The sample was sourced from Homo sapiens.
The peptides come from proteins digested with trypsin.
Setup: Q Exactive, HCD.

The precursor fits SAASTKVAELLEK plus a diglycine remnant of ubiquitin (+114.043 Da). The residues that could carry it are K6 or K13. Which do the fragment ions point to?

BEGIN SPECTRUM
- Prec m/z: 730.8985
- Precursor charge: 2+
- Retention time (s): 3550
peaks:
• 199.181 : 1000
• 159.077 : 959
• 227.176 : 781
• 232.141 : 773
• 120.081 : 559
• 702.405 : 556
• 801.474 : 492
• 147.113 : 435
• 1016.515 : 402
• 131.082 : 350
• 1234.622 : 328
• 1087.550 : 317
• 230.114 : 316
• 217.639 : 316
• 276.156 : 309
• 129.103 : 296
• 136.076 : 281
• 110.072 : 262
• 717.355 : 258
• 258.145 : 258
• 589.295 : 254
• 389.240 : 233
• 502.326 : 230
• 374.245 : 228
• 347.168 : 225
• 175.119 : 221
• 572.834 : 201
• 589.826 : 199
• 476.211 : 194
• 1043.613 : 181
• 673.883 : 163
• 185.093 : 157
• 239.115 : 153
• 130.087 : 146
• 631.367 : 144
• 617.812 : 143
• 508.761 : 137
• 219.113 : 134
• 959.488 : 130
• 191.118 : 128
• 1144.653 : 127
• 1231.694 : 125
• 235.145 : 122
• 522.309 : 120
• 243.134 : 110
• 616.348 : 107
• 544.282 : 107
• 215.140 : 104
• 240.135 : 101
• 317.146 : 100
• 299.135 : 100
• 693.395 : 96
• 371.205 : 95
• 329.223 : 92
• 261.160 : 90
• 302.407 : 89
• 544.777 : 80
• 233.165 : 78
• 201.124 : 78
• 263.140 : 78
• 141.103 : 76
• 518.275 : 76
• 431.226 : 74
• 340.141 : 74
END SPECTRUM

K6 accounts for y1 at 147.113, y6 at 702.405 and y7 at 801.474, which K13 cannot do. The position is K6, as in SAASTK[GG]VAELLEK.

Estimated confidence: 90%
Fragment matches:
129.103: y1-H2O
130.087: y1-NH3
131.082: a2
147.113: y1
159.077: b2
230.114: b3
258.145: y2-H2O
276.156: y2
299.135: b4-H2O
317.146: b4
389.240: y3
431.226: STK[GG] internal
502.326: y4
522.309: y8++
572.834: y9++
616.348: y10++
631.367: y5
702.405: y6
801.474: y7
959.488: b9
1043.613: y8
1144.653: y9
1231.694: y10